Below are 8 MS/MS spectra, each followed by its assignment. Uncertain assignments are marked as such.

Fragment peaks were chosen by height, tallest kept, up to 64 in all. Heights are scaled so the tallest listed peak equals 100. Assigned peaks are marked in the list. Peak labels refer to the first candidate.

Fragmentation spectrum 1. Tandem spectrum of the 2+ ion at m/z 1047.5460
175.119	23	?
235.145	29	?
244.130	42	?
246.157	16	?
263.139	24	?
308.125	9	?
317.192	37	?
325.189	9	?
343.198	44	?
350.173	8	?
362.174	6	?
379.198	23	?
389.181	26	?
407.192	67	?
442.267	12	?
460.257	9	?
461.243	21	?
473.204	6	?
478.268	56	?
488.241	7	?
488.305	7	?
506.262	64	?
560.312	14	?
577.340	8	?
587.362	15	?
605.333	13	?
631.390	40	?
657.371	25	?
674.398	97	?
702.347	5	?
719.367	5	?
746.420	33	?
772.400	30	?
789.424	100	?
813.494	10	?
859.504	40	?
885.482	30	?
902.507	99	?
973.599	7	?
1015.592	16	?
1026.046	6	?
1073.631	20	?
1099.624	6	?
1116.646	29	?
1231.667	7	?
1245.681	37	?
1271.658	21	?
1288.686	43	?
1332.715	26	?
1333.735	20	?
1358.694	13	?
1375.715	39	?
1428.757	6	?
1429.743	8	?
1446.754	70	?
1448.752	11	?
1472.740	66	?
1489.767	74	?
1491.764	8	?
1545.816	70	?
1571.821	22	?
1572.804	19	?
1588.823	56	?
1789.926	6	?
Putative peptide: no confident match

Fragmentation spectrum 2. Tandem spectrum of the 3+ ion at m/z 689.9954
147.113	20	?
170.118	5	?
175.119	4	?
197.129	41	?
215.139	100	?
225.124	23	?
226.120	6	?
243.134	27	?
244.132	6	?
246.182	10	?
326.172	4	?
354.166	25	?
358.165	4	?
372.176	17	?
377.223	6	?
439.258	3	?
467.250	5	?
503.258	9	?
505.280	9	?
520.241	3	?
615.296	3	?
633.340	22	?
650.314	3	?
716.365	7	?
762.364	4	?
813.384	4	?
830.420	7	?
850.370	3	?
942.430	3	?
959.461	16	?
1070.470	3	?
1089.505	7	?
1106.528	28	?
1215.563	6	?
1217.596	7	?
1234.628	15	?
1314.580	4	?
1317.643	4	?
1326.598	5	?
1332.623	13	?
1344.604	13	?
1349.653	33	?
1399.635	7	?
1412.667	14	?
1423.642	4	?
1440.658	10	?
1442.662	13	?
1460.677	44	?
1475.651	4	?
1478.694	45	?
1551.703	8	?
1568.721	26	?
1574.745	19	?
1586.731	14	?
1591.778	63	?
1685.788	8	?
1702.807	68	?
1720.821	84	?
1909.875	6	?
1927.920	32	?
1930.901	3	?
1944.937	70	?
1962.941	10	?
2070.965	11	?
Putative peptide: no confident match

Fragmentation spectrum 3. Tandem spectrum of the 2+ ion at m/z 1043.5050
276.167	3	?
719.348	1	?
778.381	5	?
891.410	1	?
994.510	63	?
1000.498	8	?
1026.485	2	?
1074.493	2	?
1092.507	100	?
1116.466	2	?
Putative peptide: no reliable match

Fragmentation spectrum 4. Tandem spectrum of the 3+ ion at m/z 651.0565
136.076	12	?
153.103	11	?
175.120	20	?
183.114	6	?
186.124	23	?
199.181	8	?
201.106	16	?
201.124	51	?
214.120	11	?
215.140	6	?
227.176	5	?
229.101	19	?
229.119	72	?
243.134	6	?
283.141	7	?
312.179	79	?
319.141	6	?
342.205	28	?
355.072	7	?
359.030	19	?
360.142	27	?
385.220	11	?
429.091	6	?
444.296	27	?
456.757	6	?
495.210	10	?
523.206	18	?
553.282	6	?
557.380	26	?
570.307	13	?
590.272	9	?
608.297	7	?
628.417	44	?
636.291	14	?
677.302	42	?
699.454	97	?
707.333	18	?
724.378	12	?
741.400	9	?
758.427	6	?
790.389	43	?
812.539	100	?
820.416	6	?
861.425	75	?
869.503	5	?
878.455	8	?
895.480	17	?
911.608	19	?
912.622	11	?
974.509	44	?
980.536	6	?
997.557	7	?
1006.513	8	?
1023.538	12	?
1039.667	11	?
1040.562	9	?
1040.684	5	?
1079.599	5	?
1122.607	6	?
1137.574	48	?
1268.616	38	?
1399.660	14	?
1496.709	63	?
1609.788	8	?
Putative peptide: no reliable match

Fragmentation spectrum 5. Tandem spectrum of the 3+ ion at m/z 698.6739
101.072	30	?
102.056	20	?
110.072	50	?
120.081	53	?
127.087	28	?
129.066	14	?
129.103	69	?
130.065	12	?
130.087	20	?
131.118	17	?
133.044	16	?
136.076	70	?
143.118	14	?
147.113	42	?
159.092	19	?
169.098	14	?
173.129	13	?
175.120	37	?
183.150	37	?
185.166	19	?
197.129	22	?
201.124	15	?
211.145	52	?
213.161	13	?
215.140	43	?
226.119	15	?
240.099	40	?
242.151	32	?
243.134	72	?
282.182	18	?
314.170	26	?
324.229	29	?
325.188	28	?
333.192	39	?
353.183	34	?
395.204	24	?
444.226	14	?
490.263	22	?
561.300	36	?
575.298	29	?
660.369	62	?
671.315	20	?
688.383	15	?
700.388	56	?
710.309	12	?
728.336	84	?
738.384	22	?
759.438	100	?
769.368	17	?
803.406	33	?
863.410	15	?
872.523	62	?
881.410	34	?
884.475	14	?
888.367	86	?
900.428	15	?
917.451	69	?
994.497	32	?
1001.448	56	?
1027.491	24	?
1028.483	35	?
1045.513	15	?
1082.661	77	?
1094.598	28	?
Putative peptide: no peptide assigned

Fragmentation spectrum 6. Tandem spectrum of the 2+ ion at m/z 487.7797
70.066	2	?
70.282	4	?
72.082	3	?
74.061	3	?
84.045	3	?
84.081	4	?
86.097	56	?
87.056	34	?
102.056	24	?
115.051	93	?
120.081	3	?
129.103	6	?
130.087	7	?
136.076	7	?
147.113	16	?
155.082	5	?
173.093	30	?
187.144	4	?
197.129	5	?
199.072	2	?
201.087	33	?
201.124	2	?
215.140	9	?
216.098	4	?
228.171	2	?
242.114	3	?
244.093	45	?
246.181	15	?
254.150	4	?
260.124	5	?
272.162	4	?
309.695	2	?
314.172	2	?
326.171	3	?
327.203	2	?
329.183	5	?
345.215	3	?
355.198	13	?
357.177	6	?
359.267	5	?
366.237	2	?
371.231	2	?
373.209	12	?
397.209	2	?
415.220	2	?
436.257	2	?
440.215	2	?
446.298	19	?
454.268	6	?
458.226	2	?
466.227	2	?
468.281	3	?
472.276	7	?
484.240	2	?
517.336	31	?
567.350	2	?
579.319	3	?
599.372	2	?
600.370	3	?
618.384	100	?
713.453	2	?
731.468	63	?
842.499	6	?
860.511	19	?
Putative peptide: none found

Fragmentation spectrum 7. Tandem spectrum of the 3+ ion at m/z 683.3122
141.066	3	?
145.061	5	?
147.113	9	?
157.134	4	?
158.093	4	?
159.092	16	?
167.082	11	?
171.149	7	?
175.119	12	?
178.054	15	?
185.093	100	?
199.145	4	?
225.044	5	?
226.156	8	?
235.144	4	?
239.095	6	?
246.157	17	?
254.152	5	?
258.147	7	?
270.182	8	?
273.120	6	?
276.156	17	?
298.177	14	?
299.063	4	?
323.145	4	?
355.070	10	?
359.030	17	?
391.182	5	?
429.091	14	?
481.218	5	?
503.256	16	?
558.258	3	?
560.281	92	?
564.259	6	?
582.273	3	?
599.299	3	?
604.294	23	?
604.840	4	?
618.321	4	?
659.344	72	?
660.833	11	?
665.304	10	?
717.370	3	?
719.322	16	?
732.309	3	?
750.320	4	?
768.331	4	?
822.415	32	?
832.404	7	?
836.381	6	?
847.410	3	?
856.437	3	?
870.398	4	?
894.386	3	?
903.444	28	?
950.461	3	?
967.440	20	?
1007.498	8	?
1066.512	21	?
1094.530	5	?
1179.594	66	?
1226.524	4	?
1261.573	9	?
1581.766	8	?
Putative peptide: unknown

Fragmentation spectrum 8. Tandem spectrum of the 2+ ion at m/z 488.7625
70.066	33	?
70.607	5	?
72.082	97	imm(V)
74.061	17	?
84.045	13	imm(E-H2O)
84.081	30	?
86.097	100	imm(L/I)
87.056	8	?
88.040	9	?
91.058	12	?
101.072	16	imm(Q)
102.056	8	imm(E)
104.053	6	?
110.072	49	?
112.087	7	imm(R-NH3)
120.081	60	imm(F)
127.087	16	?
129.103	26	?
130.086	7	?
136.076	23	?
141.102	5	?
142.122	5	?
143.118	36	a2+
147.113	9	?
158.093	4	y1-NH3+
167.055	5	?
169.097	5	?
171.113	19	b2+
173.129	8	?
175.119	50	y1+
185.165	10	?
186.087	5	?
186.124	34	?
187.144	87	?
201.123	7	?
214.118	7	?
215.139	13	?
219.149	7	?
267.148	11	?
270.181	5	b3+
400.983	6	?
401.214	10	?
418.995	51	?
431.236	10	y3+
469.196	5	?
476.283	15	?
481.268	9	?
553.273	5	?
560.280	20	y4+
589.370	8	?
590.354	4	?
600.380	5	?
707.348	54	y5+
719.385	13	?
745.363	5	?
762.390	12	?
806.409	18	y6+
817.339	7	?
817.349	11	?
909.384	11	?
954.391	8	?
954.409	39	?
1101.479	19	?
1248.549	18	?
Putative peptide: GLVFEQQR
Assignment confidence: fair

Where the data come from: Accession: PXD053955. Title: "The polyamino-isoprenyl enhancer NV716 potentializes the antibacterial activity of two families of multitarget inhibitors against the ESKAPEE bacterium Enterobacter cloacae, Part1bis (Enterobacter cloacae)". Species sampled: Enterobacter cloacae. Digestion was done with trypsin. Recorded on Q Exactive Plus. These are deconvoluted peaks, so an ion of higher charge, the precursor included, can appear at its 1+ m/z.